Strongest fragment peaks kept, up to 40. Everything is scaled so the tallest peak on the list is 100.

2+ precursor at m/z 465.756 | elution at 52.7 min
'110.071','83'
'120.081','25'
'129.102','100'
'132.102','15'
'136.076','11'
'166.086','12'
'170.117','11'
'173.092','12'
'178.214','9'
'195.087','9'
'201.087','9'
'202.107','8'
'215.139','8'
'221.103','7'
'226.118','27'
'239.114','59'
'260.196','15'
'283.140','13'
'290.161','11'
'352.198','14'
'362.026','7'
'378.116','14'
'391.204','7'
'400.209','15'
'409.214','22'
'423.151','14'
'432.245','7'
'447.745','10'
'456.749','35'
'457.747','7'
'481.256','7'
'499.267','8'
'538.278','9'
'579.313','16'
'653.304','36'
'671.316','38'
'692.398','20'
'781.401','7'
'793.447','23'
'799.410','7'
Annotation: 132.102 -> y1, 260.196 -> y2, 432.245 -> y4, 579.313 -> y5, 290.161 -> y5 2+, 692.398 -> y6, 793.447 -> y7, 239.114 -> b2, 352.198 -> b3, 499.267 -> b4, 671.316 -> b6, 799.410 -> b7, 400.209 -> b7 2+, 221.103 -> b2-H2O, 481.256 -> b4-H2O, 538.278 -> b5-H2O, 653.304 -> b6-H2O, 781.401 -> b7-H2O, 391.204 -> b7-H2O 2+, 456.749 -> precursor-H2O 2+, 215.139 -> internal TL, 110.071 -> imm. H, 120.081 -> imm. F
Candidates:
1) HTLFGDKL (very strong)
Calculated mass: 929.4971 Da
Source protein: Albumin (ALB, P02768)
Residues: 91-98

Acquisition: Species sampled: Homo sapiens. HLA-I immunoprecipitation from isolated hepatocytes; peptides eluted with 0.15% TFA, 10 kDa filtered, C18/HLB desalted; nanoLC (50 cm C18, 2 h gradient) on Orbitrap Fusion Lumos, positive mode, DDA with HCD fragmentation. Experimental condition: extract: HLA-I bound peptides (immunoprecipitation). Protease digestion: not performed. Data were collected with HCD fragmentation on Orbitrap Fusion Lumos.